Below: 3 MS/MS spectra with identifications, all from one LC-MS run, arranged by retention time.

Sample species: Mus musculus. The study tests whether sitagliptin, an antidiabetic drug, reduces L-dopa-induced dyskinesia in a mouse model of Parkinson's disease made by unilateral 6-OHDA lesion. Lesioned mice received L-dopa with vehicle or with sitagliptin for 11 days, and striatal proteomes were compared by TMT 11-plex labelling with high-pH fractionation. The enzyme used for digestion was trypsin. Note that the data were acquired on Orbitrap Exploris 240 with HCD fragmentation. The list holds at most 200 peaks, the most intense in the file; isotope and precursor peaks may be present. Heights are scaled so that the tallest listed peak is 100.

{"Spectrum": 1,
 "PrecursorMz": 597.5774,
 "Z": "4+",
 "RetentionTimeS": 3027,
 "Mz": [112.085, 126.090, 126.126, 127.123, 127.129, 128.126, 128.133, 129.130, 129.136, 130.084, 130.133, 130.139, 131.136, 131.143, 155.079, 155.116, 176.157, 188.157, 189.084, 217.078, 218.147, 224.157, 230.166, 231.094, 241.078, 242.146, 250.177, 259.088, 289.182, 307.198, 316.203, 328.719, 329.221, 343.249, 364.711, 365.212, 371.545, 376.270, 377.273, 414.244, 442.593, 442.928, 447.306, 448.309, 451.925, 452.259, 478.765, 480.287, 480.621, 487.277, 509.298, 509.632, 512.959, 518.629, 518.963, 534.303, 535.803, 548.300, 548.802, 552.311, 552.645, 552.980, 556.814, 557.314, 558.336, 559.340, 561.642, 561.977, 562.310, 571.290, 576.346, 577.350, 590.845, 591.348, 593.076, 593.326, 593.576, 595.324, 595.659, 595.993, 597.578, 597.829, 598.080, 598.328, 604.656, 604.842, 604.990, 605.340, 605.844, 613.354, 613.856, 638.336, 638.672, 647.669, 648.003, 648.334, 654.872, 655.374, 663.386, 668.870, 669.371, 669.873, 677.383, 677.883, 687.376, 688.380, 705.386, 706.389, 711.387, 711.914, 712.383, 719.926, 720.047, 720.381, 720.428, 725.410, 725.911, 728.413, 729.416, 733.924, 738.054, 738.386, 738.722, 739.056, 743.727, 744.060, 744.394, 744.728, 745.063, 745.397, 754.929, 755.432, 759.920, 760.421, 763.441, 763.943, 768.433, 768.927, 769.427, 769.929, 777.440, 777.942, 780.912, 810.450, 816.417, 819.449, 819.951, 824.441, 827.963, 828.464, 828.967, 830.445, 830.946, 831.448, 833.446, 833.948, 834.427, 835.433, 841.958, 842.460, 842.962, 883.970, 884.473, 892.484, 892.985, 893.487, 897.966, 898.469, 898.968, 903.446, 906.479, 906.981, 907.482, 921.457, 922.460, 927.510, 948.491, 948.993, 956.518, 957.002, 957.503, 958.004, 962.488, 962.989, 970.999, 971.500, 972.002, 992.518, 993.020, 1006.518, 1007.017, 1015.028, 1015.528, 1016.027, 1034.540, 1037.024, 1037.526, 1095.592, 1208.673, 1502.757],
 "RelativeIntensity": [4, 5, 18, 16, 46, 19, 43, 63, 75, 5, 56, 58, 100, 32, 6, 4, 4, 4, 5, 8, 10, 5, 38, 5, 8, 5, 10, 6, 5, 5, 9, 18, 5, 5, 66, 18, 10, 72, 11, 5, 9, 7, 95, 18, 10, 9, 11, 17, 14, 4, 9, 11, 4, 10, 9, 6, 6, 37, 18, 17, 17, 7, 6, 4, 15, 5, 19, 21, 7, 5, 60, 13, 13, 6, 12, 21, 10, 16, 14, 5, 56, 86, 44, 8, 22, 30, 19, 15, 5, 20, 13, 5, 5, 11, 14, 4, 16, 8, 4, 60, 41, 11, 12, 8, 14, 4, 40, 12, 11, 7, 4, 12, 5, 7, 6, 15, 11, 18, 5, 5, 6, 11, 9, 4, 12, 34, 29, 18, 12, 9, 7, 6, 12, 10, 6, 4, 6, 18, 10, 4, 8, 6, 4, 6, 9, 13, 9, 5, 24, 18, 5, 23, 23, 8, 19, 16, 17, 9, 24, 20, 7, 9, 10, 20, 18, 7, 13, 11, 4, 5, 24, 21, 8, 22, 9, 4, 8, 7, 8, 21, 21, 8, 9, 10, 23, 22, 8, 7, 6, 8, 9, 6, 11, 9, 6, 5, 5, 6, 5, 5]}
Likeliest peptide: [TMT6plex]-LRNDVERLQLSEEEAK[TMT6plex]
Probability correct: 99%
Formula: C96[13C]8H177N27[15N]2O34
Error: -17.4 ppm
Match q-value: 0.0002
Taxon: Mus musculus
Order taken from the database: none
Matched peaks:
immonium R-NH3 112.085
tag reporter 126.126
tag reporter 127.123
tag reporter 127.129
tag reporter 128.126
tag reporter 128.133
tag reporter 129.130
tag reporter 129.136
tag reporter 130.133
tag reporter 130.139
tag reporter 131.136
tag reporter 131.143
int. SE-CO 189.084
int. SE 217.078
y2++ 224.157
whole tag 230.166
int. EE-CO 231.094
int. EE-H2O 241.078
int. LQ 242.146
b2++ 250.177
int. EE 259.088
b3++ 307.198
b1 343.249
b4++ 364.711
b4++ isotope 365.212
b7+++ 371.545
y1 376.270
y1 isotope 377.273
b5++ 414.244
y2 447.306
y2 isotope 448.309
b9+++ 451.925
b9+++ isotope 452.259
b6++ 478.765
b11+++ 518.629
b11+++ isotope 518.963
b7-NH3++ 548.300
b7-NH3++ isotope 548.802
b7++ 556.814
b7++ isotope 557.314
y3-H2O 558.336
y3-H2O isotope 559.340
b12+++ 561.642
b12+++ isotope 561.977
b12+++ 2nd isotope 562.310
y3 576.346
y3 isotope 577.350
precursor-H2O++++ 593.076
precursor-NH3++++ 593.326
precursor-NH3++++ isotope 593.576
precursor++++ 597.578
precursor++++ isotope 597.829
precursor++++ 2nd isotope 598.080
precursor++++ 3rd isotope 598.328
b13+++ 604.656
b8-NH3++ 604.842
b13+++ isotope 604.990
b8-NH3++ isotope 605.340
b8-NH3++ 2nd isotope 605.844
b8++ 613.354
b8++ isotope 613.856
b14+++ 647.669
b14+++ isotope 648.003
b14+++ 2nd isotope 648.334
b9-NH3++ 668.870
b9-NH3++ isotope 669.371
b9-NH3++ 2nd isotope 669.873
b9++ 677.383
b9++ isotope 677.883
y4-H2O 687.376
y4-H2O isotope 688.380
y4 705.386
y4 isotope 706.389
b4-NH3 711.387
b10-NH3++ 725.410
b10-NH3++ isotope 725.911
b4 728.413
b4 isotope 729.416
b10++ 733.924
b11-H2O++ 768.433
b11-NH3++ 768.927
b11-NH3++ isotope 769.427
b11-NH3++ 2nd isotope 769.929
b11++ 777.440
b11++ isotope 777.942
y11++ 780.912
b5-NH3 810.450
y5-H2O 816.417
y12++ 830.445
y12++ isotope 830.946
y12++ 2nd isotope 831.448
b12-NH3++ 833.446
b12-NH3++ isotope 833.948
y5 834.427
y5 isotope 835.433
b12++ 841.958
b12++ isotope 842.460
b12++ 2nd isotope 842.962
b13-NH3++ 897.966
b13-NH3++ isotope 898.469
b13-NH3++ 2nd isotope 898.968
y6-H2O 903.446
b13++ 906.479
b13++ isotope 906.981
b13++ 2nd isotope 907.482
y6 921.457
y6 isotope 922.460
b6 956.518
b14-NH3++ 962.488
b14-NH3++ isotope 962.989
b14++ 970.999
b14++ isotope 971.500
b14++ 2nd isotope 972.002
b15++ 1006.518
b15++ isotope 1007.017
y7 1034.540
b7-NH3 1095.592
b8-NH3 1208.673

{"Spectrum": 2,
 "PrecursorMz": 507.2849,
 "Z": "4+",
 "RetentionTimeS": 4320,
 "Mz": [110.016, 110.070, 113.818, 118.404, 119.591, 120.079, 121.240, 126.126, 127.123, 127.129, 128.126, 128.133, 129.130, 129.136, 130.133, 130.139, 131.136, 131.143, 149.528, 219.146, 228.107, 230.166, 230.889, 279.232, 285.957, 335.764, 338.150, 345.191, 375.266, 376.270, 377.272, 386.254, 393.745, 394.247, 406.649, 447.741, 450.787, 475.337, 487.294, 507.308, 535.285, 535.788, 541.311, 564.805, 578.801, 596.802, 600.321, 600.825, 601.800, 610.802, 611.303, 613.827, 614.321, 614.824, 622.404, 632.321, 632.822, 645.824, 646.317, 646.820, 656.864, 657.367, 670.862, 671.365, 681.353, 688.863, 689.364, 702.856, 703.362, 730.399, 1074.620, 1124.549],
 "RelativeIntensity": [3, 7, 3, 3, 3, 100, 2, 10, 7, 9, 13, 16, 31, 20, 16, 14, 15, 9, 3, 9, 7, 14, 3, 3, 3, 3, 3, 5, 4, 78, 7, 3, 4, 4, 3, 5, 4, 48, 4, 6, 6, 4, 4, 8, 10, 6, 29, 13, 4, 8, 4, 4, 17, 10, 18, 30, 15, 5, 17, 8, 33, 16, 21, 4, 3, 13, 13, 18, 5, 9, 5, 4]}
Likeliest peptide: [TMT6plex]-DM[Oxidation]LGSLRDSALFVK[TMT6plex]
Probability correct: 90%
Formula: C84[13C]8H154N20[15N]2O26S
Error: -11.3 ppm
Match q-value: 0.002
Taxon: Mus musculus
Order taken from the database: M2-S9
Matched peaks:
immonium F 120.079
tag reporter 126.126
tag reporter 127.123
tag reporter 127.129
tag reporter 128.126
tag reporter 128.133
tag reporter 129.130
tag reporter 129.136
tag reporter 130.133
tag reporter 130.139
tag reporter 131.136
tag reporter 131.143
whole tag 230.166
b1 345.191
y1 376.270
y1 isotope 377.272
y2 475.337
b3-CH4SO 541.311
b9-H2O++ 601.800
b9++ 610.802
b9++ isotope 611.303
y3 622.404
b10++ 646.317
b10++ isotope 646.820
b11++ 702.856
b11++ isotope 703.362

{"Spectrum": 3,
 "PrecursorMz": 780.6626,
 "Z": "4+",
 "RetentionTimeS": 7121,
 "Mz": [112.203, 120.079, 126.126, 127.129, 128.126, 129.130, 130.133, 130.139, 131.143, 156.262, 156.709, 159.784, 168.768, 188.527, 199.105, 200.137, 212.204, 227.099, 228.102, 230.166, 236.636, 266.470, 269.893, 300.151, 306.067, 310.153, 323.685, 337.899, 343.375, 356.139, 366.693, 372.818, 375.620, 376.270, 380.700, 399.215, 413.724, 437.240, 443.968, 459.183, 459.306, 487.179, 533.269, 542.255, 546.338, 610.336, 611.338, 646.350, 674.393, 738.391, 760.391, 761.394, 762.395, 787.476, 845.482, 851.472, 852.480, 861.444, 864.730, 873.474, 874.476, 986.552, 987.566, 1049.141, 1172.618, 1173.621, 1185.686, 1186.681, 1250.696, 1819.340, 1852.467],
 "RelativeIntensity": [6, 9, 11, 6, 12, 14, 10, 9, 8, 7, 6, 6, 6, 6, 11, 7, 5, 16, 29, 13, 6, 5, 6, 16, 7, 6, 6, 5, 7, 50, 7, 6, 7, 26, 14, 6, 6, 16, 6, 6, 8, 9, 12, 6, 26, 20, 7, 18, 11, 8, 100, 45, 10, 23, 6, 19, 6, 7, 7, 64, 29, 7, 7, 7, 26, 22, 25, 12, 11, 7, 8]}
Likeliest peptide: [TMT6plex]-TDSINILADVLPEEMPTTVLQSM[Oxidation]K[TMT6plex]
Probability correct: 90%
Formula: C130[13C]8H233N29[15N]2O45S2
Error: -10.7 ppm
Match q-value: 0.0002
Taxon: Mus musculus
Order taken from the database: T1-S3, A8-D9, V10-V19, S22-M23
Matched peaks:
tag reporter 126.126
tag reporter 127.129
tag reporter 128.126
tag reporter 129.130
tag reporter 130.133
tag reporter 130.139
tag reporter 131.143
whole tag 230.166
int. LAD 300.151
int. PEE 356.139
y1 376.270
int. LADV 399.215
int. EMPT 459.183
y2-CH4SO 459.306
int. PEEM 487.179
b3 533.269
y3-CH4SO 546.338
y3 610.336
y3 isotope 611.338
b4 646.350
y4-CH4SO 674.393
y4 738.391
b5 760.391
b5 isotope 761.394
b5 2nd isotope 762.395
y5-CH4SO 787.476
a6 845.482
y5 851.472
y5 isotope 852.480
b6 873.474
b6 isotope 874.476
b7 986.552
b9 1172.618
b9 isotope 1173.621
y9-CH4SO 1185.686
y9-CH4SO isotope 1186.681